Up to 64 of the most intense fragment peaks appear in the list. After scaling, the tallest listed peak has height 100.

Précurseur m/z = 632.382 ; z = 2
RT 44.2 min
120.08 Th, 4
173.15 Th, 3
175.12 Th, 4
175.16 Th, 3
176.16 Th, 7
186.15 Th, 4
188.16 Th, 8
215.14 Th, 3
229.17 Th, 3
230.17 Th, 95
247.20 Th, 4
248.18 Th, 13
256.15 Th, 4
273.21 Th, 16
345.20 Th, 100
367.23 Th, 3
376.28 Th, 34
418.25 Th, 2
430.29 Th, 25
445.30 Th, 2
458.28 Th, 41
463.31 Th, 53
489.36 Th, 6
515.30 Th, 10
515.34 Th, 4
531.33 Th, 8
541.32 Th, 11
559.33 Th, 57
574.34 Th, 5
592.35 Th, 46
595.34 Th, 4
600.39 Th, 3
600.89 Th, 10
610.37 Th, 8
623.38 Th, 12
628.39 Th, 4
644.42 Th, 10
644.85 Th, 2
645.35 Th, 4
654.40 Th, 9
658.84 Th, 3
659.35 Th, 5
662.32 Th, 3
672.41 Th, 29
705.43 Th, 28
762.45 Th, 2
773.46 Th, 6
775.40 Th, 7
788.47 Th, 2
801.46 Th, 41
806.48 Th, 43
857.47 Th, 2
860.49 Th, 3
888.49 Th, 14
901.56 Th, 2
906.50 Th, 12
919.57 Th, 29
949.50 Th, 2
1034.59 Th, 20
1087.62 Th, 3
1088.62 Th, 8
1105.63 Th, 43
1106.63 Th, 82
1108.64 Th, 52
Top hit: (tmt)-DITIESK(tmt) [0.99]
Formula: C50[13C]8H100N10[15N]2O18; Bonds covered: 6 of 6; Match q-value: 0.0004; Observed mass: 1262.749 Da
What each peak is:
120.08 Th, 4 (?)
173.15 Th, 3 (?)
175.12 Th, 4 (?)
175.16 Th, 3 (?)
176.16 Th, 7 (?)
186.15 Th, 4 (?)
188.16 Th, 8 (?)
215.14 Th, 3 (int IT)
229.17 Th, 3 (?)
230.17 Th, 95 (cleaved tag)
247.20 Th, 4 (?)
248.18 Th, 13 (?)
256.15 Th, 4 (?)
273.21 Th, 16 (?)
345.20 Th, 100 (b1)
367.23 Th, 3 (?)
376.28 Th, 34 (y1)
418.25 Th, 2 (?)
430.29 Th, 25 (a2)
445.30 Th, 2 (y2-H2O)
458.28 Th, 41 (b2)
463.31 Th, 53 (y2)
489.36 Th, 6 (?)
515.30 Th, 10 (?)
515.34 Th, 4 (?)
531.33 Th, 8 (a3)
541.32 Th, 11 (b3-H2O)
559.33 Th, 57 (b3)
574.34 Th, 5 (y3-H2O)
592.35 Th, 46 (y3)
595.34 Th, 4 (?)
600.39 Th, 3 (?)
600.89 Th, 10 (?)
610.37 Th, 8 (?)
623.38 Th, 12 (precursor-H2O 2+)
628.39 Th, 4 (?)
644.42 Th, 10 (a4)
644.85 Th, 2 (?)
645.35 Th, 4 (?)
654.40 Th, 9 (b4-H2O)
658.84 Th, 3 (?)
659.35 Th, 5 (?)
662.32 Th, 3 (?)
672.41 Th, 29 (b4)
705.43 Th, 28 (y4)
762.45 Th, 2 (?)
773.46 Th, 6 (a5)
775.40 Th, 7 (?)
788.47 Th, 2 (y5-H2O)
801.46 Th, 41 (b5)
806.48 Th, 43 (y5)
857.47 Th, 2 (?)
860.49 Th, 3 (a6)
888.49 Th, 14 (b6)
901.56 Th, 2 (y6-H2O)
906.50 Th, 12 (?)
919.57 Th, 29 (y6)
949.50 Th, 2 (?)
1034.59 Th, 20 (?)
1087.62 Th, 3 (?)
1088.62 Th, 8 (?)
1105.63 Th, 43 (?)
1106.63 Th, 82 (?)
1108.64 Th, 52 (?)

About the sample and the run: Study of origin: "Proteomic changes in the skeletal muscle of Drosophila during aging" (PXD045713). Origin (species): Drosophila melanogaster. Experimental condition: run type: fraction series; strain: w1118; material: thorax (skeletal muscle), male; mixed conditions: age 1 week and 8 weeks; fraction: 11. The protein sample was treated with trypsin for digestion. Run on Orbitrap Fusion, fragmented with HCD.